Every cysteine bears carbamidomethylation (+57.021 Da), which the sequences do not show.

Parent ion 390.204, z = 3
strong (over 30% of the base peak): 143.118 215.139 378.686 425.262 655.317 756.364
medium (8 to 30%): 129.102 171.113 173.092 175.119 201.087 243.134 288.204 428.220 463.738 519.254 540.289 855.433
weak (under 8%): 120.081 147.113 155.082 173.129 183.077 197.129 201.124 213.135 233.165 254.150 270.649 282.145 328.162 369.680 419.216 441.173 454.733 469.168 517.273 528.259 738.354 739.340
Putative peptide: LQ(deam)AVTDDHIR, near certain, 99%
Molecular formula: C49H81N15O18; Matched intensity: 90%; Source protein: Flavin reductase (NADPH) (BLVRB, P30043); Position in protein: 125-134; Measured neutral mass: 1167.590 Da; Order not fixed by the main ion series: none
Peak labels: y1+ at 175.119; y2+ at 288.204; y3+ at 425.262; y3++ at 213.135; y4+ at 540.289; y4++ at 270.649; y5+ at 655.317; y5++ at 328.162; y6+ at 756.364; y6++ at 378.686; y7+ at 855.433; y7++ at 428.220; y8++ at 463.738; y9++ at 528.259; b2+ at 243.134; y6-H2O+ at 738.354; y6-NH3+ at 739.340; y6-H2O++ at 369.680; y7-H2O++ at 419.216; y8-H2O++ at 454.733; y9-H2O++ at 519.254; a2+ at 215.139; int. AV-CO at 143.118; int. AV at 171.113; int. Q(deam)A-CO at 173.092; int. VT-CO at 173.129; int. Q(deam)A at 201.087; int. VT at 201.124; int. TDDH at 469.168

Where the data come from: The sample was sourced from Homo sapiens. The sample: clinical group: histologically normal; time: fetal; material: liver; extract: basic reversed-phase peptide fractionation; method: basic reversed-phase fractionation, LTQ Orbitrap Elite; fraction: 11. The enzyme used for digestion was trypsin. Peptide fragmentation: HCD.